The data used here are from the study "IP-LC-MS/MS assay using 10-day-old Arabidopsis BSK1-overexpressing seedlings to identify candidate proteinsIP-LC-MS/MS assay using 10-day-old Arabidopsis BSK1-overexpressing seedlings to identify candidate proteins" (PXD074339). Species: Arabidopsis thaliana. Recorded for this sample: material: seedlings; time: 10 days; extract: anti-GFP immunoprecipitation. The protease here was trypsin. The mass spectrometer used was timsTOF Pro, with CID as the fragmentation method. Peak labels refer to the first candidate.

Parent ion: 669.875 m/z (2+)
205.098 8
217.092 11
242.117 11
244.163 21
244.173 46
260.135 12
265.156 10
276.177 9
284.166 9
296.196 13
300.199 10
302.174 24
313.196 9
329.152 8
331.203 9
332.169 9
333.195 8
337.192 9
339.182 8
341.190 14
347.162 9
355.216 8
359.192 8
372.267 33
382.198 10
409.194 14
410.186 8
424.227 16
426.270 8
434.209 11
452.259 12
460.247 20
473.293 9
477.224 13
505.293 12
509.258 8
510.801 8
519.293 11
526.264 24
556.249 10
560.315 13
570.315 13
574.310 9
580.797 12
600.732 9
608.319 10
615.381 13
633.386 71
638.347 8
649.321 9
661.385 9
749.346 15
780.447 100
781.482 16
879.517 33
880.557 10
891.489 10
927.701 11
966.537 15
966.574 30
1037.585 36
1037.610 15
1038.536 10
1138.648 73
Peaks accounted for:
y2 +PK: 244.16
y3 +K: 372.27
y6 +GGF: 633.39
y7 +F: 780.45
y8 +V: 879.52
y9 +S: 966.54
y10 +A: 1037.59
y10²⁺: 519.29
y11 +T: 1138.65
b3 +SIT: 302.17
b5 +AS: 460.25
b3-H2O: 284.17
GFK internal: 333.20
Putative IDs:
* SITASVFGGFKPK | almost certain, 99%
Mods: none
Chemical formula: C63H99N15O17
Cleavages seen: 8 of 12
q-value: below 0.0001
Residues whose order the peaks leave open: S1-I2, G8-F10, P12-K13